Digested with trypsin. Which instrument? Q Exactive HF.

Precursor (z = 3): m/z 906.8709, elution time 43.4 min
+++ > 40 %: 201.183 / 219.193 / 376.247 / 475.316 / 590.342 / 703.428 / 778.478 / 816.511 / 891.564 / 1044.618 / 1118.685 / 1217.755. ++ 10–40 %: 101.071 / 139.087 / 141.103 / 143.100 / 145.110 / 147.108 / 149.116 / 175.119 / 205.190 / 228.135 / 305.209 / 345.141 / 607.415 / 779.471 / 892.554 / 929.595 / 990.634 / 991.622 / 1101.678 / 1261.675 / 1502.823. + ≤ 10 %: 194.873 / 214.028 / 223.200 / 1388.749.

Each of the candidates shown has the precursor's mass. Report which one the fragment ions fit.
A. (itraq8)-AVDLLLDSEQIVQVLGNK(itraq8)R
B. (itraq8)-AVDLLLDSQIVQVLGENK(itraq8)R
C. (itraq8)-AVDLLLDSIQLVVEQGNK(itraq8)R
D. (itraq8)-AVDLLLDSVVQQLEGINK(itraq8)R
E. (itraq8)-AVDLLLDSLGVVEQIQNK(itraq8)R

A; (itraq8)-AVDLLLDSEQIVQVLGNK(itraq8)R. b and y ions matched to peaks: 15 for A, 9 for B, 10 for C, 10 for D and 9 for E.

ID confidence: 0.99
Peak assignments:
- imm(Q), 101.07
- y1, 175.12
- int(VQ), 228.14
- cleaved tag, 305.21
- int(SEQ), 345.14
- b1, 376.25
- b2, 475.32
- b3, 590.34
- y2, 607.42
- b4, 703.43
- y4, 778.48
- b5, 816.51
- y5, 891.56
- b6, 929.60
- y6, 990.63
- b7, 1044.62
- y7, 1118.69
- y8, 1217.76
- b10, 1388.75